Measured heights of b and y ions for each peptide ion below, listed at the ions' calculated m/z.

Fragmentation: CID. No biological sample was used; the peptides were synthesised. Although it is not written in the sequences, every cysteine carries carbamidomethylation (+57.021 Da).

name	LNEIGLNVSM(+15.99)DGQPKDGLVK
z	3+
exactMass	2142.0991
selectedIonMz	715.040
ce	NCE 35
m/z|Relative|assignment
228.134|47|b_2
246.181|3|y_2
266.160|3|y_5²⁺
330.208|4|y_6²⁺
357.177|171|b_3
359.265|9|y_3
378.734|23|y_7²⁺
416.287|23|y_4
470.261|100|b_4
471.274|52|y_9²⁺
527.282|25|b_5
528.788|20|y_10²⁺
531.314|13|y_5
602.306|51|y_11²⁺
640.366|108|b_6
645.822|188|y_12²⁺
659.409|4|y_6
695.356|138|y_13²⁺
752.377|321|y_14²⁺
754.409|33|b_7
756.461|31|y_7
806.904|1|b_15²⁺
808.919|83|y_15²⁺
837.430|999|y_16²⁺
853.478|49|b_8
884.520|35|y_8
892.928|35|b_17²⁺
893.972|363|y_17²⁺
940.510|14|b_9
941.541|45|y_9
949.470|63|b_18²⁺
958.493|425|y_18²⁺
999.004|19|b_19²⁺
1015.515|60|y_19²⁺
1056.568|6|y_10
1087.545|4|b_10
1202.572|11|b_11
1203.604|16|y_11
1259.594|7|b_12
1387.652|4|b_13
1616.831|1|y_15

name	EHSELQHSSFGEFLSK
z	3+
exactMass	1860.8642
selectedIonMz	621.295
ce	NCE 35
m/z|Relative|assignment
234.145|48|y_2
242.095|3|b_4²⁺
247.652|1|y_4²⁺
267.109|120|b_2
298.637|3|b_5²⁺
312.174|4|y_5²⁺
347.229|39|y_3
354.141|12|b_3
414.219|48|y_7²⁺
431.196|50|b_7²⁺
457.735|15|y_8²⁺
474.712|89|b_8²⁺
483.183|19|b_4
494.297|113|y_4
501.251|24|y_9²⁺
518.228|44|b_9²⁺
569.780|287|y_10²⁺
591.762|41|b_10²⁺
596.267|30|b_5
623.340|13|y_5
633.809|67|y_11²⁺
680.361|277|y_6
684.794|65|b_12²⁺
690.351|402|y_12²⁺
724.326|49|b_6
754.873|273|y_13²⁺
758.329|47|b_13²⁺
798.389|999|y_14²⁺
814.871|64|b_14²⁺
827.430|231|y_7
858.387|51|b_15²⁺
866.918|7|y_15²⁺
914.462|311|y_8
948.417|8|b_8
1001.494|289|y_9
1035.449|3|b_9
1138.553|20|y_10
1182.517|2|b_10

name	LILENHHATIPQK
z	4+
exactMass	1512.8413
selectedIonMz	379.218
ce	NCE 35
m/z|Relative|assignment
138.089|1|y_2²⁺
147.113|7|y_1
186.616|63|y_3²⁺
227.175|69|b_2
243.158|10|y_4²⁺
265.489|13|y_7³⁺
275.171|6|y_2
286.492|4|b_7³⁺
293.682|9|y_5²⁺
310.171|20|b_8³⁺
311.175|2|y_8³⁺
329.200|18|y_6²⁺
340.259|5|b_3
343.854|34|b_9³⁺
349.189|30|y_9³⁺
360.706|12|b_6²⁺
372.224|320|y_3
392.204|6|y_10³⁺
397.730|8|y_7²⁺
413.900|1|b_11³⁺
429.898|999|y_11³⁺
456.586|7|b_12³⁺
464.754|19|b_8²⁺
466.259|6|y_8²⁺
469.302|16|b_4
485.308|15|y_4
515.277|250|b_9²⁺
523.281|18|y_9²⁺
571.819|54|b_10²⁺
583.345|1|b_5
586.356|60|y_5
587.802|20|y_10²⁺
620.346|1|b_11²⁺
644.344|10|y_11²⁺
657.393|6|y_6
684.375|1|b_12²⁺
720.404|1|b_6
794.452|1|y_7
857.463|1|b_7
1029.548|1|b_9

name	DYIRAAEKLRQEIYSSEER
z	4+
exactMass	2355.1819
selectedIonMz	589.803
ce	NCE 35
m/z|Relative|assignment
175.119|27|y_1
217.106|7|y_3²⁺
260.622|14|y_4²⁺
279.098|40|b_2
304.138|317|y_5²⁺
304.162|317|y_2
310.164|6|b_5²⁺
316.503|1|b_8³⁺
345.682|19|b_6²⁺
354.198|4|b_9³⁺
385.669|84|y_6²⁺
392.182|6|b_3
406.231|9|b_10³⁺
432.877|3|y_10³⁺
433.204|110|y_3
442.211|4|y_7²⁺
448.918|20|b_11³⁺
470.572|4|y_11³⁺
474.251|10|b_8²⁺
491.932|234|b_12³⁺
506.733|6|y_8²⁺
513.271|61|y_12³⁺
520.236|999|y_4
529.626|280|b_13³⁺
548.283|24|b_4
570.762|31|y_9²⁺
583.981|17|b_14³⁺
607.268|796|y_5
612.992|105|b_15³⁺
619.320|26|b_5
642.002|27|b_16³⁺
648.813|24|y_10²⁺
672.873|23|b_11²⁺
685.016|175|b_17³⁺
690.357|65|b_6
705.355|200|y_11²⁺
728.031|80|b_18³⁺
737.394|298|b_12²⁺
769.402|44|y_12²⁺
770.332|532|y_6
793.936|758|b_13²⁺
819.400|331|b_7
833.923|37|y_13²⁺
869.442|6|y_14²⁺
875.468|290|b_14²⁺
883.416|28|y_7
904.961|9|y_15²⁺
918.984|51|b_15²⁺
947.495|19|b_8
962.500|16|b_16²⁺
1012.458|3|y_8
1039.553|1|y_17²⁺
1060.579|4|b_9
1140.517|2|y_9
1216.680|1|b_10
1296.618|1|y_10

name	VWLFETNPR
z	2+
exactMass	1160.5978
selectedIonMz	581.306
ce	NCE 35
m/z|Relative|assignment
175.119|9|y_1
244.135|1|y_4²⁺
272.172|166|y_2
286.155|673|b_2
308.656|1|y_5²⁺
382.190|2|y_6²⁺
386.215|138|y_3
399.239|321|b_3
438.732|47|y_7²⁺
487.262|227|y_4
546.307|106|b_4
616.305|332|y_5
675.350|100|b_5
763.373|892|y_6
776.398|64|b_6
876.457|999|y_7
890.441|108|b_7
987.493|6|b_8
1062.537|13|y_8

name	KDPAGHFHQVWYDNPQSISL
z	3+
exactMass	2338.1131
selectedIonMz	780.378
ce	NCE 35
m/z|Relative|assignment
219.134|12|y_2
244.129|6|b_2
303.653|2|b_6²⁺
332.218|7|y_3
341.182|5|b_3
377.188|1|b_7²⁺
412.219|2|b_4
419.250|14|y_4
445.717|7|b_8²⁺
469.241|3|b_5
509.746|21|b_9²⁺
547.309|3|y_5
559.281|62|b_10²⁺
606.299|17|b_6
644.361|70|y_6
652.320|78|b_11²⁺
733.852|40|b_12²⁺
753.368|10|b_7
758.404|63|y_7
791.365|92|b_13²⁺
793.884|1|y_13²⁺
848.387|228|b_14²⁺
867.418|5|y_14²⁺
873.431|13|y_8
890.427|10|b_8
896.913|33|b_15²⁺
960.942|240|b_16²⁺
964.458|17|y_16²⁺
1004.458|269|b_17²⁺
1036.495|19|y_9
1048.503|150|y_18²⁺
1061.000|999|b_18²⁺
1104.516|74|b_19²⁺
1106.016|55|y_19²⁺
1117.554|4|b_10
1222.574|20|y_10
1303.633|5|b_11
1321.642|3|y_11
1449.701|1|y_12
1581.723|3|b_13
1586.760|3|y_13
1695.766|1|b_14